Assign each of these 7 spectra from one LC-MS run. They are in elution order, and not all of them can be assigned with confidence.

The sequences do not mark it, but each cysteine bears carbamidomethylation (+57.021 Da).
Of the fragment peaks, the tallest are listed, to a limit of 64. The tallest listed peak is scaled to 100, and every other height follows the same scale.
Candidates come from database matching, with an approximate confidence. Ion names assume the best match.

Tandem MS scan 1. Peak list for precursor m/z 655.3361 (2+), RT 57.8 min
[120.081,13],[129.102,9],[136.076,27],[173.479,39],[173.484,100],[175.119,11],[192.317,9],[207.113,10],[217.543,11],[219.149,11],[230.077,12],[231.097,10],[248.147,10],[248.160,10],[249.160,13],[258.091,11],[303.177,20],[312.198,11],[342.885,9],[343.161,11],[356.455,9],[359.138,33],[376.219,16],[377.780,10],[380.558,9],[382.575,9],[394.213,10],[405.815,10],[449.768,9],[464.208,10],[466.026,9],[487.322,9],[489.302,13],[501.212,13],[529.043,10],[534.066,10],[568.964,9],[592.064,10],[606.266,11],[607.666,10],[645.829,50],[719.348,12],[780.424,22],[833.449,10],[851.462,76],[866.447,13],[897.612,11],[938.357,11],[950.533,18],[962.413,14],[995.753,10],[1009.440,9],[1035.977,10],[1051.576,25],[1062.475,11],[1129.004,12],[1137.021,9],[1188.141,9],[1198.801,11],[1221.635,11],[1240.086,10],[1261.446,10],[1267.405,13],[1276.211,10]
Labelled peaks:
y2 +TK 248.160
y4 +AG 376.219
y5 +L 489.302
y7 +YQ 780.424
y8 +A 851.462
y9 +V 950.533
y10 +T 1051.576
b2 +CP 258.091
b3 +T 359.138
y1-H2O 129.102
y8-H2O 833.449
precursor-H2O 2+ 645.829
imm. Y 136.076
Top hit: CPTVAYQLAGTK isolated at M+1
Certainty: almost certain
Monoisotopic mass: 1307.6544 Da

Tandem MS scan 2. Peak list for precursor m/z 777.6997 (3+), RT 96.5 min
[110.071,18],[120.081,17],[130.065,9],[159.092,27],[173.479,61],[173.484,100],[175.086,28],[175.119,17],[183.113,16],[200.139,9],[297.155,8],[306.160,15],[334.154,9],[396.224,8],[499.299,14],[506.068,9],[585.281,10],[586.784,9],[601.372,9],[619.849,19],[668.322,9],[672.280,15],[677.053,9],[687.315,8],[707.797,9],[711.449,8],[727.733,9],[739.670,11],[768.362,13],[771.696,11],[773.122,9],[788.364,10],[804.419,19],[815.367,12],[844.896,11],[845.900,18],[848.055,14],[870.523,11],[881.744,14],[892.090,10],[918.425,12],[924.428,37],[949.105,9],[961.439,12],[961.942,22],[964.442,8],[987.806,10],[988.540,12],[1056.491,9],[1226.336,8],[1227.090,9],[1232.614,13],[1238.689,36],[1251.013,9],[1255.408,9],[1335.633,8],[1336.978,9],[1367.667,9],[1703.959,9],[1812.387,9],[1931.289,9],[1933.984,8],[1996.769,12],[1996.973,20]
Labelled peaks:
y1 +R 175.119
y6 804.419
y8 +AL 988.540
y10 +DE 1232.614
y16 2+ 961.439
y19 3+ +GTH 739.670
precursor-NH3 3+ 771.696
imm. H 110.071
imm. F 120.081
imm. W 159.092
y16 2+ isotope 961.942
Top hit: IGTHSGTFHCDEALGCWLLR isolated at M+1
Certainty: highly likely
Monoisotopic mass: 2329.0732 Da

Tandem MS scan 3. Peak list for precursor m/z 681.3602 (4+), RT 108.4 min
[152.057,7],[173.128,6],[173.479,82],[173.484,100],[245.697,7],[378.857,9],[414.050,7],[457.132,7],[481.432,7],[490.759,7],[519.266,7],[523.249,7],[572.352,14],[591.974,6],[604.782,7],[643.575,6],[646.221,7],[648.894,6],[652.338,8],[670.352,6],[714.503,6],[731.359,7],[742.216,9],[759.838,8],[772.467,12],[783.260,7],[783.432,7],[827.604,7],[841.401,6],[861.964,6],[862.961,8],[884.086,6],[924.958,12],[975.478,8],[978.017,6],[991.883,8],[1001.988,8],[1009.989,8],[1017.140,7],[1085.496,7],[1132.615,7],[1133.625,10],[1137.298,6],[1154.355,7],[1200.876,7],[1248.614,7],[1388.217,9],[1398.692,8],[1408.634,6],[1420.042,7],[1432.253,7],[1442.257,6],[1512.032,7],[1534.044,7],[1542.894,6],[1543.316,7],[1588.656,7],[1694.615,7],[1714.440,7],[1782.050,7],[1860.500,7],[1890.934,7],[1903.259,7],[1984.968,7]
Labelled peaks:
y5 572.352
y7 +SI 772.467
y15 2+ 861.964
b6 670.352
b7 +L 783.432
b16 2+ 924.958
b17 2+ +T 975.478
b6-H2O 652.338
b18-H2O 2+ 1009.989
Top hit: STERPVLSEEQIEHNVTSIGNLLR isolated at M+1
Certainty: highly likely
Monoisotopic mass: 2720.4093 Da

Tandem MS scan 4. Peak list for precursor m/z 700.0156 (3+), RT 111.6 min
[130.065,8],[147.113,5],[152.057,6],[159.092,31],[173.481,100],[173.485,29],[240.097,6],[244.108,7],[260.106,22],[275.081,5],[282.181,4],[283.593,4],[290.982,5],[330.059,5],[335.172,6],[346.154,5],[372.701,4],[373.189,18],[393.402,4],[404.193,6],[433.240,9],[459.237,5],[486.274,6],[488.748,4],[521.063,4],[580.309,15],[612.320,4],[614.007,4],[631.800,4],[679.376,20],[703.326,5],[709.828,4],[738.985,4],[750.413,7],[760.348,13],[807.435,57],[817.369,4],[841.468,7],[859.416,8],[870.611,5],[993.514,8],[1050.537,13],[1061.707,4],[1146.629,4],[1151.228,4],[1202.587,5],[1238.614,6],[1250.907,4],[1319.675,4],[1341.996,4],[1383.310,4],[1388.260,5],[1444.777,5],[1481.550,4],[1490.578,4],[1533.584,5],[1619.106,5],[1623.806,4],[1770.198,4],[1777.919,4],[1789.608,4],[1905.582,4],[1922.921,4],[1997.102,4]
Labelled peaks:
y1 +K 147.113
y4 +NTA 433.240
y5 +F 580.309
y6 +V 679.376
y7 +A 750.413
y8 +G 807.435
y9 +W 993.514
y10 +G 1050.537
y12 +ST 1238.614
b2 +VC 260.106
b3 +L 373.189
b4 +L 486.274
b6 +GC 703.326
b7 +G 760.348
b8 +V 859.416
y9-NH3 2+ 488.748
y13-H2O 1319.675
internal GW 244.108
internal GCG 275.081
imm. W 159.092
Top hit: VCLLGCGVSTGWGAVFNTAK isolated at M+1
Certainty: almost certain
Monoisotopic mass: 2096.0183 Da

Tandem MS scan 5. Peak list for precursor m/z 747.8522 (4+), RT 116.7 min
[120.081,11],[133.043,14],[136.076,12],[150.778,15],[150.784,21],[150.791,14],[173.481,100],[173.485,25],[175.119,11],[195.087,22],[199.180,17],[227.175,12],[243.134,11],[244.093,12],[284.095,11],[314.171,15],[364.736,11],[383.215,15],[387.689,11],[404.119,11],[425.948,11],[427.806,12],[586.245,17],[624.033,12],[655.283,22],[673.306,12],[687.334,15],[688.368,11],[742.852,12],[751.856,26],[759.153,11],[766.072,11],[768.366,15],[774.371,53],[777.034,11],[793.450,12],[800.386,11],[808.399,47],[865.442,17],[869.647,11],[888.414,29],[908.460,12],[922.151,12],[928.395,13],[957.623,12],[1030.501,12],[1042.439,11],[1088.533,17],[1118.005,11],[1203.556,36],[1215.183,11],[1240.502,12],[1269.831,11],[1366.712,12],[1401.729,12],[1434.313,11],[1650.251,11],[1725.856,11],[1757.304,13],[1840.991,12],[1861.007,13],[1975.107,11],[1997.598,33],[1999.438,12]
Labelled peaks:
y1 +R 175.119
y3 +HA 383.215
y6 +PYM 774.371
y6 2+ 387.689
y7 +N 888.414
y9 +SL 1088.533
y10 +D 1203.556
y12 2+ +AV 687.334
y13 2+ +E 751.856
y14 2+ +I 808.399
y16 2+ +SI 908.460
b2 +GH 195.087
b6 655.283
b7 +I 768.366
b8 +C 928.395
b9 +N 1042.439
b10 2+ +E 586.245
b13 2+ +SII 742.852
b11-H2O 1240.502
internal IEA 314.171
imm. F 120.081
imm. C(cam) 133.043
imm. Y 136.076
Top hit: GHPFSEICNESIIEAVDSLNPYMHAR isolated at M+2
Certainty: almost certain
Monoisotopic mass: 2985.3749 Da

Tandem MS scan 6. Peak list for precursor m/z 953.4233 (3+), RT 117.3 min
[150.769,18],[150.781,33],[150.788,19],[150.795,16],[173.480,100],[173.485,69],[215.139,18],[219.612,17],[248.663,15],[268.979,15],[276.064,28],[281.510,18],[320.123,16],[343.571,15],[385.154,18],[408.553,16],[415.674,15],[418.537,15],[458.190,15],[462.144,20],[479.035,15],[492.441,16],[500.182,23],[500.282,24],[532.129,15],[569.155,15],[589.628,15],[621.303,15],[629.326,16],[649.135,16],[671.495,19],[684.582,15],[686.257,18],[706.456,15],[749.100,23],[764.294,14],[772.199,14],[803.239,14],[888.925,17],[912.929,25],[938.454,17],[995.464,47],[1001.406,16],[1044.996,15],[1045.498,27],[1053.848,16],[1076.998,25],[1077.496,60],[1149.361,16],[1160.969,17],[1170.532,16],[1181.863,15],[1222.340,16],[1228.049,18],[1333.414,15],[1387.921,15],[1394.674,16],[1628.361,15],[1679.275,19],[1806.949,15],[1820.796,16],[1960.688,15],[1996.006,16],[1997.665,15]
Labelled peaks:
y4 500.282
y5 +E 629.326
y17 2+ 995.464
y18 2+ +Y 1076.998
y18-CH4SO 2+ 1044.996
b3-H2O 385.154
b4-H2O 500.182
b5-H2O 686.257
a2 215.139
y18-CH4SO 2+ isotope 1045.498
y18 2+ isotope 1077.496
Top hit: ELCDWYDGETLFSVLDHM(ox)EPVER isolated at M+2
Certainty: about even

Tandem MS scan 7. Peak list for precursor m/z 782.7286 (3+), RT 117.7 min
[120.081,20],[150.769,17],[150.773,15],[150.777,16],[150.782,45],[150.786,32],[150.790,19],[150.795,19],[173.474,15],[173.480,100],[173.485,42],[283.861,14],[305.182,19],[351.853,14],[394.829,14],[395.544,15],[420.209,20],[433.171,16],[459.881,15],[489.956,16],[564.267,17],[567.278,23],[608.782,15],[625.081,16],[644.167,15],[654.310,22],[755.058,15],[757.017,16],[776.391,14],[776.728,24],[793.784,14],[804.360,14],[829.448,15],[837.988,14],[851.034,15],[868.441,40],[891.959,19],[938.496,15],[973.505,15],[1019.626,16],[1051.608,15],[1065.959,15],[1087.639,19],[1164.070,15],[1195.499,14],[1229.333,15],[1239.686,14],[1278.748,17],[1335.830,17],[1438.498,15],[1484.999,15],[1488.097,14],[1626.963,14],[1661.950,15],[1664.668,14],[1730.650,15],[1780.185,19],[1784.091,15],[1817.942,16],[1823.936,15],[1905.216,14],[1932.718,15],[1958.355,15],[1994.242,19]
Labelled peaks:
y3 +TGK 305.182
y4 +D 420.209
y5 +F 567.278
y6 +S 654.310
y8 +TI 868.441
b5 564.267
b4-H2O 433.171
precursor-H2O 3+ 776.391
imm. F 120.081
precursor-H2O 3+ isotope 776.728
Top hit: FTDSLPGATIGAAFQTISFDTGK isolated at M+1
Certainty: highly likely
Monoisotopic mass: 2344.1587 Da

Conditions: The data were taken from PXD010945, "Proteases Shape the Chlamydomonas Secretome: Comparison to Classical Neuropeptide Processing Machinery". The specimen is from Chlamydomonas reinhardtii. Sample conditions: material: soluble secretome of mating gametes; extract: SDS-PAGE gel slice, tryptic digest. Protease: trypsin. Note that the data were acquired on Orbitrap Fusion with HCD fragmentation.